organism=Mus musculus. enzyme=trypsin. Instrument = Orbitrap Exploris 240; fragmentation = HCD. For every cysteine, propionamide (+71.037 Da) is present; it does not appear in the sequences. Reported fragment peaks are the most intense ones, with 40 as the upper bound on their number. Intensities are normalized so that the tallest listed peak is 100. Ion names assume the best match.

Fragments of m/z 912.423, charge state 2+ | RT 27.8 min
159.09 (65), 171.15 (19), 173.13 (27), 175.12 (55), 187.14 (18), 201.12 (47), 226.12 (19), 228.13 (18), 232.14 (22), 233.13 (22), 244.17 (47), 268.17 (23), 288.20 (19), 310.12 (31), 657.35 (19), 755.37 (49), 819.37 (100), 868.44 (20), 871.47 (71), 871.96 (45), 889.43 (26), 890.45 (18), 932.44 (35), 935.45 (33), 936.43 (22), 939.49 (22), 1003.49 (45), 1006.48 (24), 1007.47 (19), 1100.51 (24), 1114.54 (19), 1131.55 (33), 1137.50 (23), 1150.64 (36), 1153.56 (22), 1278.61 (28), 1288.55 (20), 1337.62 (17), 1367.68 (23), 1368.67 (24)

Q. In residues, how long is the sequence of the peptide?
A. The peptide has 16 residues.

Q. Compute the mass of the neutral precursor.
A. Take the m/z, subtract 1.00728, multiply what remains by 2, and you get 1822.831 Da.

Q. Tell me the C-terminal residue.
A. The residue is arginine (R).

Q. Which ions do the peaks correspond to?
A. a2 = 173.13, y1 = 175.12, b2 = 201.12, y2 = 232.14, y7-CH4SO = 755.37, y7 = 819.37, y8 = 932.44, y9-CH4SO = 939.49, y9 = 1003.49, y10 = 1131.55, y11 = 1278.61

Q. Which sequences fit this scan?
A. ISDTEFQALPM[+15.9949]DLDGR
Probability correct: 99%

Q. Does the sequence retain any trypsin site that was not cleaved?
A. Zero missed sites.

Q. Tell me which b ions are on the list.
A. b2.

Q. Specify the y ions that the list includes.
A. y1, y2, y7, y8, y9, y10 and y11.

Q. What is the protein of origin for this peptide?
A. Integrin alpha-7 (Itga7, Q61738), residues 702 to 717.